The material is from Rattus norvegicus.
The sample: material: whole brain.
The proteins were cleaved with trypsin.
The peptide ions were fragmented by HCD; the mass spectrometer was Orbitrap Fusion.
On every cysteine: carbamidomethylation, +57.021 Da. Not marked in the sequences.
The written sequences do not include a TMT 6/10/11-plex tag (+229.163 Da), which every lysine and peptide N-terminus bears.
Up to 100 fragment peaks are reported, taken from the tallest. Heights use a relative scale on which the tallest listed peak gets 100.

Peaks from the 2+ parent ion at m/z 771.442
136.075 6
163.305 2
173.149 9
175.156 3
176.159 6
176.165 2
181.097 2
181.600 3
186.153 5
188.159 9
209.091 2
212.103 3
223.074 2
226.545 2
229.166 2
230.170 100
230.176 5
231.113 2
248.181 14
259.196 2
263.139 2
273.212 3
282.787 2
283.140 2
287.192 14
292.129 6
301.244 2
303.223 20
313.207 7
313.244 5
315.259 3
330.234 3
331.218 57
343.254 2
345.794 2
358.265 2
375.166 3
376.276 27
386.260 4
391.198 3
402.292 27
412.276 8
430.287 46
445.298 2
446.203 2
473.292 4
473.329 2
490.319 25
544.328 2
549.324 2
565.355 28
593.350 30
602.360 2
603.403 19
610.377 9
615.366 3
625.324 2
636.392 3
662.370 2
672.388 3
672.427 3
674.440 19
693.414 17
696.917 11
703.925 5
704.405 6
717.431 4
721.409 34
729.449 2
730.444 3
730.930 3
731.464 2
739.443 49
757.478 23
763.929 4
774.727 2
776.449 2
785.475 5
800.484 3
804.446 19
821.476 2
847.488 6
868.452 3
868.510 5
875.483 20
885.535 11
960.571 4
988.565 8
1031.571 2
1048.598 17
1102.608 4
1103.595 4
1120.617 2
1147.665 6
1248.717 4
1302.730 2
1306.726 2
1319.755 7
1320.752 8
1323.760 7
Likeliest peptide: TVYQM[+15.9949]ALNK
Certainty: firm
Elemental formula: C63[13C]8H118N14[15N]2O19S; Cleavages seen: 8 of 8; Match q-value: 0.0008; Protein match: SH3 and multiple ankyrin repeat domains protein 1 (Shank1, Q9WV48); Position in protein: 821-829; Measured neutral mass: 1540.869 Da; Residues the ladder does not order: none
Fragment assignments:
| m/z | ion |
|---|---|
| 136.075 | Y immonium |
| 230.170 | intact tag |
| 263.139 | internal VY |
| 292.129 | internal YQ |
| 303.223 | a1 |
| 331.218 | b1 |
| 358.265 | y1-H2O |
| 376.276 | y1 |
| 391.198 | internal VYQ |
| 402.292 | a2 |
| 412.276 | b2-H2O |
| 430.287 | b2 |
| 473.292 | y2-NH3 |
| 490.319 | y2 |
| 565.355 | a3 |
| 593.350 | b3 |
| 603.403 | y3 |
| 674.440 | y4 |
| 693.414 | a4 |
| 721.409 | b4 |
| 739.443 | precursor-CH4SO 2+ |
| 757.478 | y5-CH4SO |
| 804.446 | y5-NH3 |
| 821.476 | y5 |
| 868.452 | b5 |
| 875.483 | b6-CH4SO |
| 885.535 | y6-CH4SO |
| 988.565 | b7-CH4SO |
| 1048.598 | y7-CH4SO |
| 1102.608 | b8-CH4SO |
| 1147.665 | y8-CH4SO |